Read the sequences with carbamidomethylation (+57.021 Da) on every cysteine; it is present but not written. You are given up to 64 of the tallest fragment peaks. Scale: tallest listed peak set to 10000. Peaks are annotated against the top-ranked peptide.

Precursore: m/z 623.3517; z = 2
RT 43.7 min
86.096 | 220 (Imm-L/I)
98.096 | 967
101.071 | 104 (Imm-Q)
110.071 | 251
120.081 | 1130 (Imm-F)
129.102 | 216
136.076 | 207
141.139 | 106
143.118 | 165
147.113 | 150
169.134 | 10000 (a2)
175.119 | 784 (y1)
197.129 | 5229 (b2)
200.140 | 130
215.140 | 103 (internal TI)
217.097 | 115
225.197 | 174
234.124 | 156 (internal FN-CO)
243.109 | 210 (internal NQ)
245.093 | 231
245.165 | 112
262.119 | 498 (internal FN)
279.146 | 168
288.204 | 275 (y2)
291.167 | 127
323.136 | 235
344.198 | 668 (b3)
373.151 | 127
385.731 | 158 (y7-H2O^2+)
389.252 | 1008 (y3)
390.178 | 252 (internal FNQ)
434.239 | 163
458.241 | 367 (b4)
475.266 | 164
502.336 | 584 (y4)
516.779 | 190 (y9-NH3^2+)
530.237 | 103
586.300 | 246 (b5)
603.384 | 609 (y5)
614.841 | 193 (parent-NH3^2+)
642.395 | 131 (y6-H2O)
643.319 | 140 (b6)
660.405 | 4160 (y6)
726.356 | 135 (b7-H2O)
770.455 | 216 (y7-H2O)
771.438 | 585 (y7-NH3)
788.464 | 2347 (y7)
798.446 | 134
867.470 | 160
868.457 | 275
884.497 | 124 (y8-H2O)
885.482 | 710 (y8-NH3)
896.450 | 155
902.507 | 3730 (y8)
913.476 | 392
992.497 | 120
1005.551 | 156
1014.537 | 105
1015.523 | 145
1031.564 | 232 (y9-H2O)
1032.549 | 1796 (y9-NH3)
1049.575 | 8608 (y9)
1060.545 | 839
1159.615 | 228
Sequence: (+26)-AVFNQGTITIR (85%)
Monoisotopic mass: 1244.6877 Da
Share of listed intensity explained: 87%
Cleavages seen: 9 of 10
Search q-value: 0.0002
Precursor neutral mass: 1244.689 Da
Residues the ladder does not order: A1-V2

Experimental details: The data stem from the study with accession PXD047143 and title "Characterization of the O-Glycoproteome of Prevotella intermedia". The material is from Prevotella intermedia ATCC 25611 = DSM 20706. Sample conditions: strain: ATCC 25611. Cleavage enzyme: trypsin. The mass spectrometer was Orbitrap Fusion Lumos.